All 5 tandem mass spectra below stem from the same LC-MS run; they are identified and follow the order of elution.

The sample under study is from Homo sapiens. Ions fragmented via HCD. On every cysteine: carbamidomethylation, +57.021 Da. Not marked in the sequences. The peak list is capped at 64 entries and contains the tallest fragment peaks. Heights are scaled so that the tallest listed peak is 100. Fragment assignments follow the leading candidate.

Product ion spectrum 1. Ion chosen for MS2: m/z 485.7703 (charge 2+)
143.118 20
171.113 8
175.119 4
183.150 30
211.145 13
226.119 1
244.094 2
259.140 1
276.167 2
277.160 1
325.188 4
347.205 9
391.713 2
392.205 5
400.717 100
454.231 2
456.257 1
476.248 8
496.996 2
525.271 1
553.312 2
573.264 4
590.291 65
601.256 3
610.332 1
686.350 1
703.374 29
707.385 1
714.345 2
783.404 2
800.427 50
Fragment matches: 175.119 [y1 +R], 276.167 [y2 +T], 347.205 [y3 +A], 476.248 [y4 +E], 590.291 [y5 +N], 703.374 [y6 +L], 800.427 [y7 +P], 400.717 [y7²⁺], 171.113 [b2 +AV], 259.140 [y2-NH3], 573.264 [y5-NH3], 686.350 [y6-NH3], 783.404 [y7-NH3], 391.713 [y7-H2O²⁺], 392.205 [y7-NH3²⁺], 143.118 [a2], 183.150 [PL-CO internal], 211.145 [PL internal], 244.094 [NE internal], 325.188 [PLN internal], 454.231 [PLNE internal], 525.271 [PLNEA internal]
Putative peptide: AVPLNEATR [high]

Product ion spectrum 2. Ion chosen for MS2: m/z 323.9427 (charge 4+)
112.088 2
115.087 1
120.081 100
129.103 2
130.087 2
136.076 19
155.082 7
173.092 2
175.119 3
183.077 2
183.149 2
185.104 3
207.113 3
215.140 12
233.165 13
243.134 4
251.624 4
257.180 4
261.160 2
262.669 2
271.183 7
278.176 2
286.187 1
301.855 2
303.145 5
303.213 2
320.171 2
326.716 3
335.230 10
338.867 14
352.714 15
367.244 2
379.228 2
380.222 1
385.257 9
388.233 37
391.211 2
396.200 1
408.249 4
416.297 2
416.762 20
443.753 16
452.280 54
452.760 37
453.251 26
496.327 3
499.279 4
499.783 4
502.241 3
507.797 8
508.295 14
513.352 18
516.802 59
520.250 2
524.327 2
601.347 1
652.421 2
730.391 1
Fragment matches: 303.213 [y2 +RK], 416.297 [y3 +I], 513.352 [y4 +P], 257.180 [y4²⁺], 335.230 [y5²⁺ +R], 416.762 [y6²⁺ +Y], 278.176 [y6³⁺], 452.280 [y7²⁺ +A], 301.855 [y7³⁺], 516.802 [y8²⁺ +E], 261.160 [b2 +FL], 129.103 [y1-H2O], 130.087 [y1-NH3], 286.187 [y2-NH3], 496.327 [y4-NH3], 652.421 [y5-NH3], 326.716 [y5-NH3²⁺], 408.249 [y6-NH3²⁺], 507.797 [y8-H2O²⁺], 233.165 [a2], 215.140 [LE-CO internal], 243.134 [LE internal], 320.171 [YR internal], 367.244 [RPI internal], 391.211 [AYR internal], 520.250 [EAYR internal], 112.088 [imm(R-NH3)], 120.081 [imm(F)], 136.076 [imm(Y)]
Putative peptide: FLEAYRPIRK [high]

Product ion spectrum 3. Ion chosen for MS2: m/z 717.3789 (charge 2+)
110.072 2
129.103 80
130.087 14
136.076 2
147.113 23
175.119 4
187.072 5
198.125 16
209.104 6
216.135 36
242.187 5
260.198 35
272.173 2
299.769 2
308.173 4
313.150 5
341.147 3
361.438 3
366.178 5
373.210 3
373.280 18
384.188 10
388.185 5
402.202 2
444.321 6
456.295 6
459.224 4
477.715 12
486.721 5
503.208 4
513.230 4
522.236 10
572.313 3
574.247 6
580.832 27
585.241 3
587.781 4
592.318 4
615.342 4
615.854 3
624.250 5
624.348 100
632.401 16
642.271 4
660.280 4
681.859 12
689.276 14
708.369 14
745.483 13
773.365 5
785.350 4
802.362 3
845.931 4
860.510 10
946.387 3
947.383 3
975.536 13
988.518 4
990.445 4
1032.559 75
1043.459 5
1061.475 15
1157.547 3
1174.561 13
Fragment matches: 147.113 [y1 +K], 260.198 [y2 +L], 373.280 [y3 +I], 444.321 [y4 +A], 632.401 [y6 +ST], 745.483 [y7 +L], 860.510 [y8 +D], 975.536 [y9 +D], 1032.559 [y10 +G], 580.832 [y11²⁺ +K], 624.348 [y12²⁺ +S], 681.859 [y13²⁺ +D], 187.072 [b2 +AD], 402.202 [b4 +SK], 459.224 [b5 +G], 574.247 [b6 +D], 689.276 [b7 +D], 802.362 [b8 +L], 990.445 [b10 +ST], 1061.475 [b11 +A], 1174.561 [b12 +I], 587.781 [b12²⁺], 129.103 [y1-H2O], 130.087 [y1-NH3], 242.187 [y2-H2O], 572.313 [y11-NH3²⁺], 615.342 [y12-H2O²⁺], 384.188 [b4-H2O], 486.721 [b10-H2O²⁺], 1043.459 [b11-H2O], 522.236 [b11-H2O²⁺], 1157.547 [b12-NH3], 708.369 [p-H2O²⁺], 198.125 [SK-H2O internal], 216.135 [SK internal], 373.210 [LSTA internal], 388.185 [DSKG internal]
Putative peptide: ADSKGDDLSTAILK [high]

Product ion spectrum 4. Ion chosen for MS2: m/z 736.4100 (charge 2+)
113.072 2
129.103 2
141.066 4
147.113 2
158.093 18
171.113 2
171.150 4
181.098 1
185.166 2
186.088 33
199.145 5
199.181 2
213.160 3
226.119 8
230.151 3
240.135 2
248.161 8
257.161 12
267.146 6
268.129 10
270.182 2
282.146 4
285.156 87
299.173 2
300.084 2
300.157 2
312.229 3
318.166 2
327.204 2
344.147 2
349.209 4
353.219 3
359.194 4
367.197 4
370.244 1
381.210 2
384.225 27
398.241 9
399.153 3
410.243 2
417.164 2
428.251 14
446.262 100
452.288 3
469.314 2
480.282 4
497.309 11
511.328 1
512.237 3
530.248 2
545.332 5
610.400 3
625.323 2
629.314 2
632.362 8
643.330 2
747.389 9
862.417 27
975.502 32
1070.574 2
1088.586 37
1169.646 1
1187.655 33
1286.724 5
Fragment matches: 147.113 [y1 +K], 248.161 [y2 +T], 349.209 [y3 +T], 446.262 [y4 +P], 545.332 [y5 +V], 632.362 [y6 +S], 747.389 [y7 +D], 862.417 [y8 +D], 975.502 [y9 +I], 1088.586 [y10 +L], 1187.655 [y11 +V], 1286.724 [y12 +V], 186.088 [b2 +NA], 285.156 [b3 +V], 384.225 [b4 +V], 497.309 [b5 +L], 610.400 [b6 +I], 129.103 [y1-H2O], 230.151 [y2-H2O], 428.251 [y4-H2O], 1070.574 [y10-H2O], 1169.646 [y11-H2O], 267.146 [b3-H2O], 268.129 [b3-NH3], 367.197 [b4-NH3], 480.282 [b5-NH3], 158.093 [a2], 257.161 [a3], 469.314 [a5], 171.113 [AV internal], 171.150 [VV-CO internal], 185.166 [VL-CO internal], 199.145 [VV internal], 213.160 [VL internal], 270.182 [AVV internal], 282.146 [PTT-H2O internal], 300.157 [PTT internal], 312.229 [VVL internal], 344.147 [IDD internal], 417.164 [DDSV internal]
Putative peptide: NAVVLIDDSVPTTK [fairly high]

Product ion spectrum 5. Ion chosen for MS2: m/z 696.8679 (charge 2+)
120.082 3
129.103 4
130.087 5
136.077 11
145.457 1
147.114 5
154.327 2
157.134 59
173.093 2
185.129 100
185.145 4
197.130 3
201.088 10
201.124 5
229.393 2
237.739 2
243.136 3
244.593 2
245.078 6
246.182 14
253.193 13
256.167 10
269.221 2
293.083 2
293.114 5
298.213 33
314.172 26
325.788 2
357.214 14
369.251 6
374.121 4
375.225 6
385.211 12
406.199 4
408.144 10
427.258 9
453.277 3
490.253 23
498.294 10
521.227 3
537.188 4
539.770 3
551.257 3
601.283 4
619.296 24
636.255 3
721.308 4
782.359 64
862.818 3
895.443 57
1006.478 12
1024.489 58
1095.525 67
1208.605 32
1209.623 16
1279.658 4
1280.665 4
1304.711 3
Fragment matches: 147.114 [y1 +K], 246.182 [y2 +V], 375.225 [y3 +E], 490.253 [y4 +D], 619.296 [y5 +E], 782.359 [y6 +Y], 895.443 [y7 +L], 1024.489 [y8 +E], 1095.525 [y9 +A], 1208.605 [y10 +L], 1279.658 [y11 +A], 185.129 [b2 +LA], 298.213 [b3 +L], 369.251 [b4 +A], 498.294 [b5 +E], 129.103 [y1-H2O], 130.087 [y1-NH3], 357.214 [y3-H2O], 601.283 [y5-H2O], 1006.478 [y8-H2O], 157.134 [a2], 173.093 [AE-CO internal], 201.088 [AE internal], 243.136 [EL internal], 245.078 [ED internal], 256.167 [ALA internal], 293.114 [YE internal], 314.172 [LAE internal], 374.121 [EDE internal], 385.211 [ALAE internal], 406.199 [ELY internal], 408.144 [YED internal], 427.258 [LAEL internal], 521.227 [LYED internal], 537.188 [YEDE internal], 136.077 [imm(Y)], 1280.665 [y11 M+1]
Putative peptide: LALAELYEDEVK [high]